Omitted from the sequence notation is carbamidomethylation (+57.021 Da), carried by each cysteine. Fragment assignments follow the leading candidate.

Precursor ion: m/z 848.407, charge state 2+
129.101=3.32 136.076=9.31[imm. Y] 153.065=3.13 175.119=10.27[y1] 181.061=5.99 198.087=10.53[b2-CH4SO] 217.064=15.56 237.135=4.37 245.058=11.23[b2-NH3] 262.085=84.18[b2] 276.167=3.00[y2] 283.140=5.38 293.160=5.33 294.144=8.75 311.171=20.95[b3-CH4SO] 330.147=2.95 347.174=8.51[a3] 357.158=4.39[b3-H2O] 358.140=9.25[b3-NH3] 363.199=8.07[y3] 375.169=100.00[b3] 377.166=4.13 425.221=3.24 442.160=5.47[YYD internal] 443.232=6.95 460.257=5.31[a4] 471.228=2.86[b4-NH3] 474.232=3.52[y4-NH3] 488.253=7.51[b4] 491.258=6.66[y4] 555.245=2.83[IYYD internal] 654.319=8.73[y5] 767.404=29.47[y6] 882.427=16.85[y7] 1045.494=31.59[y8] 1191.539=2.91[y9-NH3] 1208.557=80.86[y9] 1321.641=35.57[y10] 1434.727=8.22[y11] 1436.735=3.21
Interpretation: M(+15.99)NLIYYDLYQSTR
Est. probability: 99%
Modified residues: oxidation on M1 | Elemental formula: C76H114N18O24S | Cleavages seen: 11 of 12 | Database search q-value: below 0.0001 | Order not shown by the fragments: M1-N2

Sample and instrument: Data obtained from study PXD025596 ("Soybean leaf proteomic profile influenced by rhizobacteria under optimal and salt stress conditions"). Material from Glycine max was analysed. The sample: material: leaf; setting: growth chamber, vermiculite; time: 28 days after planting. The enzyme used for digestion was trypsin. Which instrument? Q Exactive HF.